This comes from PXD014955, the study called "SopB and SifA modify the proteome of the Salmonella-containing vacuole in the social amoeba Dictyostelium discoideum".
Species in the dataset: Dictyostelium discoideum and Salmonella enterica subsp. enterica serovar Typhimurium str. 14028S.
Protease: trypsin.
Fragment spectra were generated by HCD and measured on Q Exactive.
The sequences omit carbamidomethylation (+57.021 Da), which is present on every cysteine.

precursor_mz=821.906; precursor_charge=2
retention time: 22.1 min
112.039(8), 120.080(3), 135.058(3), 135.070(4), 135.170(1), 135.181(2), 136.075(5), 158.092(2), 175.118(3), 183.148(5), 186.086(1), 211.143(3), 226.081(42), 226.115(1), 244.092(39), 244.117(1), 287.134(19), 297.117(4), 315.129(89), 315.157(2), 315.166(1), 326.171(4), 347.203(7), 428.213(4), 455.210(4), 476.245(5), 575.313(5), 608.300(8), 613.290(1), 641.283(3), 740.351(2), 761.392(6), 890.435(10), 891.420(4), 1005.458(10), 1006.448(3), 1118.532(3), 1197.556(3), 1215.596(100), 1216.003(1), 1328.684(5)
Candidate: (+42.01)-SNALPLDEWVETAR
Certainty: very strong, 99%
Close rivals: none in contention
PTMs: acetylation on the N-terminus
Elemental formula: C72H111N19O25
Share of listed intensity explained: 88%
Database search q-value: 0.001
Source protein: Serine/threonine-protein phosphatase 6 catalytic subunit (ppp6c, Q9U9A3)
Protein positions: 2-15
Neutral mass: 1641.797 Da
Fragment ions: {"1215.60": "y10", "315.13": "b3", "226.08": "b2-H2O", "244.09": "b2", "287.13": "a3", "890.44": "y7", "1005.46": "y8", "608.30": "y10++", "347.20": "y3", "761.39": "y6", "476.25": "y4", "183.15": "int(LP-CO)", "575.31": "y5", "1328.68": "y11", "428.21": "b4", "326.17": "int(PLD)", "455.21": "int(PLDE)", "297.12": "b3-H2O", "211.14": "int(LP)", "175.12": "y1", "158.09": "y1-NH3", "186.09": "int(NA)"}